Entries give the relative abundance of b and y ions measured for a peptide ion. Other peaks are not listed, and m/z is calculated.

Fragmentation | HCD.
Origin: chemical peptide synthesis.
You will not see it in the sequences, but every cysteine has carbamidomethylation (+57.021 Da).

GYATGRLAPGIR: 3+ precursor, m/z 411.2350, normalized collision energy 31
175.119[6] = y1+
221.092[9] = b2+
221.642[3] = y4++
292.129[2] = b3+
345.224[2] = y3+
420.264[5] = y8++
442.277[11] = y4+
470.788[30] = y9++
506.307[100] = y10++
513.314[3] = y5+
587.838[1] = y11++
626.398[4] = y6+

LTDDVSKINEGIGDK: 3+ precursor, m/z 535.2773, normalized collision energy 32
147.113[14] = y1+
215.139[31] = b2+
262.140[7] = y2+
319.161[27] = y3+
330.166[1] = b3+
432.245[6] = y4+
445.193[4] = b4+
487.269[11] = y9++
489.267[21] = y5+
530.785[36] = y10++
580.320[28] = y11++
618.309[12] = y6+
637.833[39] = y12++
695.346[98] = y13++
732.352[40] = y7+
745.870[100] = y14++
759.388[5] = b7+
845.436[45] = y8+
973.531[19] = y9+
1060.563[37] = y10+
1159.632[2] = y11+
1274.659[2] = y12+

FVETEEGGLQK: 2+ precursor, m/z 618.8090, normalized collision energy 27
147.113[8] = y1+
247.144[69] = b2+
275.171[6] = y2+
376.187[13] = b3+
388.255[2] = y3+
431.219[2] = y8++
445.277[4] = y4+
477.234[4] = b4+
495.741[3] = y9++
502.298[17] = y5+
545.275[4] = y10++
606.277[2] = b5+
631.341[19] = y6+
735.320[1] = b6+
760.384[19] = y7+
861.431[43] = y8+
962.447[1] = b9+
990.474[100] = y9+
1089.542[9] = y10+

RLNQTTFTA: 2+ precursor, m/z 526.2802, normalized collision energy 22
191.103[65] = y2+
338.171[10] = y3+
357.698[4] = b6++
384.235[1] = b3+
431.233[7] = b7++
439.219[2] = y4+
481.756[74] = b8++
512.294[8] = b4+
540.266[2] = y5+
613.342[12] = b5+
714.389[46] = b6+
861.458[100] = b7+
962.505[6] = b8+

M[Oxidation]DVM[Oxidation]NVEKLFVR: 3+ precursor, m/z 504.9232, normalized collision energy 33
175.119[28] = y1+
211.132[1] = y3++
263.070[19] = b2+
267.674[3] = y4++
274.187[19] = y2+
331.721[18] = y5++
362.138[14] = b3+
396.242[8] = y6++
421.256[89] = y3+
445.777[11] = y7++
502.798[31] = y8++
509.173[4] = b4+
534.340[100] = y4+
576.316[80] = y9++
623.216[5] = b5+
625.850[36] = y10++
662.435[55] = y5+
683.363[28] = y11++
722.285[3] = b6+
791.477[56] = y6+
890.546[11] = y7+
1004.589[13] = y8+
1151.624[1] = y9+